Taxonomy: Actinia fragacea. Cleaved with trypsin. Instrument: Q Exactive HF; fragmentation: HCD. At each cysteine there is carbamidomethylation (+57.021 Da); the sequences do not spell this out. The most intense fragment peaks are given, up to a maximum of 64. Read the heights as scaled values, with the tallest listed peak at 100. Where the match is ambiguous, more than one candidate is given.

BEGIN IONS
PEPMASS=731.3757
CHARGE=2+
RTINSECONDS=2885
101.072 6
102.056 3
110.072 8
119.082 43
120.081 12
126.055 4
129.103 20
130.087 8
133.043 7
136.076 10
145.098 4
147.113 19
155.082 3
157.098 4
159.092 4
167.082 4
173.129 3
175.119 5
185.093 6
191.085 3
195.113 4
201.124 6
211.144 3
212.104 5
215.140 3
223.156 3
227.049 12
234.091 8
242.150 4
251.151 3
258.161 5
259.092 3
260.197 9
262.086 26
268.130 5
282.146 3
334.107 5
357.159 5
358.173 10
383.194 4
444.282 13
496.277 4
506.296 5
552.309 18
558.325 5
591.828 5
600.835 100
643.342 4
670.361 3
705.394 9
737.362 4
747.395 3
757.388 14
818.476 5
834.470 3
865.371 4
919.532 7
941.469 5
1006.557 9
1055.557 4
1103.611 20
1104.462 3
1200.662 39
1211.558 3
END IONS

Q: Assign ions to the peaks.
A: [(120.081, "immonium F"), (129.103, "y1-H2O"), (130.087, "y1-NH3"), (133.043, "immonium C(cam)"), (147.113, "y1"), (157.098, "internal-PS-CO"), (167.082, "internal-PS-H2O"), (173.129, "internal-SL-CO"), (185.093, "internal-PS"), (195.113, "internal-PP"), (201.124, "internal-SL"), (212.104, "internal-NP"), (215.140, "internal-TL"), (234.091, "a2"), (260.197, "y2"), (262.086, "b2"), (282.146, "internal-PPS"), (383.194, "internal-PPST"), (444.282, "y4"), (496.277, "internal-PPSTL"), (552.309, "y10 2+"), (558.325, "y5"), (591.828, "y11-H2O 2+"), (600.835, "y11 2+"), (643.342, "internal-PPSTLF"), (705.394, "y6"), (818.476, "y7"), (919.532, "y8"), (1006.557, "y9"), (1103.611, "y10"), (1200.662, "y11")]

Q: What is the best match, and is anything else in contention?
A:
1. TCPPSTLFNPSLK (prob. 99%)

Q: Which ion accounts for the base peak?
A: The ion y11 2+ gives the peak at m/z 600.835; it corresponds to the last 11 residues (PPSTLFNPSLK), charge 2+.

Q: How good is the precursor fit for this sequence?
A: A theoretical m/z of 731.3740 puts the error at +2.4 ppm.